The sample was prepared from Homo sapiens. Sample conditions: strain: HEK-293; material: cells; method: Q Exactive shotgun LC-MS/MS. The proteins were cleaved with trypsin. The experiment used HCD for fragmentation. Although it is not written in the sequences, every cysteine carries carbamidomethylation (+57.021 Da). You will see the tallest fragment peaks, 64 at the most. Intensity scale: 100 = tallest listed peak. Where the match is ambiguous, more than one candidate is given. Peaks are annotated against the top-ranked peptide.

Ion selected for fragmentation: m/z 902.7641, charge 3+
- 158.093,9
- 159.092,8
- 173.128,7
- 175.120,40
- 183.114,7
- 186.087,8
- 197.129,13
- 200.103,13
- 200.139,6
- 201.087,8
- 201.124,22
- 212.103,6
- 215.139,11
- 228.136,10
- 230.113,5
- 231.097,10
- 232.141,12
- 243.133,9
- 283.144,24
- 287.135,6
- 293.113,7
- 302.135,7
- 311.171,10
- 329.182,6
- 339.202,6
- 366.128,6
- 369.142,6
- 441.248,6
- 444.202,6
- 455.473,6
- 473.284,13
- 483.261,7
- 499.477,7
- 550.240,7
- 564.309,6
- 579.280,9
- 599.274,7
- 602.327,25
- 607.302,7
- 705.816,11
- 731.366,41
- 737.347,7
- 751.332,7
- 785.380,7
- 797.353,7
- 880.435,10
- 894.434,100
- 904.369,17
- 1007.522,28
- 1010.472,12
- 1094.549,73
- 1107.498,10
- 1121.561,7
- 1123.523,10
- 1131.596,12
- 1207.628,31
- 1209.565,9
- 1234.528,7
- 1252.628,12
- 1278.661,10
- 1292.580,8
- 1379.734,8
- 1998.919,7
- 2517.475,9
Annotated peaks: 158.093 y(1)-NH3 | 173.128 int. LS-CO | 175.120 y(1) | 183.114 int. LS-H2O | 186.087 int. QG | 197.129 int. LT-H2O | 200.139 int. NL-CO | 201.087 int. EA | 201.124 int. LS | 212.103 int. TQ-H2O | 215.139 int. LT | 228.136 int. NL | 230.113 int. TQ | 231.097 int. TE | 232.141 y(2) | 283.144 a(2) | 287.135 int. TQG | 293.113 int. YE | 302.135 int. TEA | 311.171 int. NLT-H2O | 329.182 int. NLT | 473.284 y(4) | 602.327 y(5) | 731.366 y(6) | 894.434 y(7) | 1007.522 y(8) | 1094.549 y(9) | 1207.628 y(10) | 1278.661 y(11)
Potential peptides:
  YFTQGNCVNLTEALSLYEEQLGR via the M+1 peak (30%)
  YFTQGN(deam)CVNLTEALSLYEEQLGR (25%)
  YFTQGNCVN(deam)LTEALSLYEEQLGR (25%)
  YFTQ(deam)GNCVNLTEALSLYEEQLGR (15%)
Measured neutral mass: 2705.270 Da (M+1 peak)